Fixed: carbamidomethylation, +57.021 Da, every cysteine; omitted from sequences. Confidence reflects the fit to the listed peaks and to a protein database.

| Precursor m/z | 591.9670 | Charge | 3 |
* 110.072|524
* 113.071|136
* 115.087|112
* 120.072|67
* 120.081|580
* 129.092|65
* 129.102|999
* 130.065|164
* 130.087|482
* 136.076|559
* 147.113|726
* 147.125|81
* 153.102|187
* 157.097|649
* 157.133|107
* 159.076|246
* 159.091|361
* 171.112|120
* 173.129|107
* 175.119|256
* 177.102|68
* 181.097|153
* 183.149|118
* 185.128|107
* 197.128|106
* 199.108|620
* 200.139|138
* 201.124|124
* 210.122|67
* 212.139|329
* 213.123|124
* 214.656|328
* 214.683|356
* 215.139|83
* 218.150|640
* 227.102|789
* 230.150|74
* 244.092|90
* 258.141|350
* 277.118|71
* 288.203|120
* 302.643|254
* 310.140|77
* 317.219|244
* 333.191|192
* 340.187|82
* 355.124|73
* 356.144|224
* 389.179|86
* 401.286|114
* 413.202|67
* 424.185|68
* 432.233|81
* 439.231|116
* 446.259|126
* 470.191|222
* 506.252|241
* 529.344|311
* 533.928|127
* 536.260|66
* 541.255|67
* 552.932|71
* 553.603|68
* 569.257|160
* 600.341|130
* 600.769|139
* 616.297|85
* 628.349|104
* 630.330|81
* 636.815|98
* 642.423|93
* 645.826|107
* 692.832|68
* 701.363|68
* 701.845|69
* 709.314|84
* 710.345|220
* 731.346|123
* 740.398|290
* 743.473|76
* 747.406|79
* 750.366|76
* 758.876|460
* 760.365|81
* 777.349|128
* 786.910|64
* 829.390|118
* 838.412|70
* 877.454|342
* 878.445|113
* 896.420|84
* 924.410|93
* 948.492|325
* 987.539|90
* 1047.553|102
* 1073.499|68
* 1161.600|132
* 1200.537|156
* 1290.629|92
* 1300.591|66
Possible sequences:
1. VGTPEENVAHFFEVAK (99%)
PTMs: none | Mass error: +3.3 ppm | Intensity explained: 59% | Protein match: Uroporphyrinogen decarboxylase (LOC100822473, I1H5Q1) | Residues: 374-389 | Neutral mass: 1772.879 Da | Order taken from the database: V1-G2
What each peak is: 129.102 a2 | 227.102 int(PE) | 147.113 y1 | 157.097 b2 | 218.150 y2 | 199.108 int(TP) | 120.081 Imm-F | 110.072 Imm-H | 130.087 y1-NH3 | 758.876 y13 2+ | 258.141 b3 | 877.454 y7 | 948.492 y8 | 740.398 y6 | 159.076 int(GT) | 317.219 y3 | 506.252 y13 3+ | 356.144 int(PEE) | 470.191 int(PEEN) | 710.345 y12 2+ | 569.257 int(PEENV) | 181.097 int(TP-H2O) | 200.139 y2-H2O | 1161.600 y10 | 446.259 y4 | 201.124 y2-NH3 | 171.112 int(VA) | 829.390 y15-NH3 2+ | 439.231 y7 2+ | 645.826 y11 2+ | 1047.553 y9 | 636.815 y11-H2O 2+ | 1290.629 y11 | 244.092 int(EN) | 709.314 b7-H2O | 750.366 y13-NH3 2+ | 230.150 a3 | 277.118 int(FE) | 701.845 y12-NH3 2+ | 424.185 int(FFE)

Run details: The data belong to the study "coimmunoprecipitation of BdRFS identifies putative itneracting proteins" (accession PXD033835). The sample was obtained from Brachypodium distachyon. Conditions of this sample: material: leaf; health: healthy; extract: co-immunoprecipitation eluate, in-gel trypsin digest. The enzyme used for digestion was trypsin. Fragmentation was carried out by HCD, with Q Exactive HF as the instrument.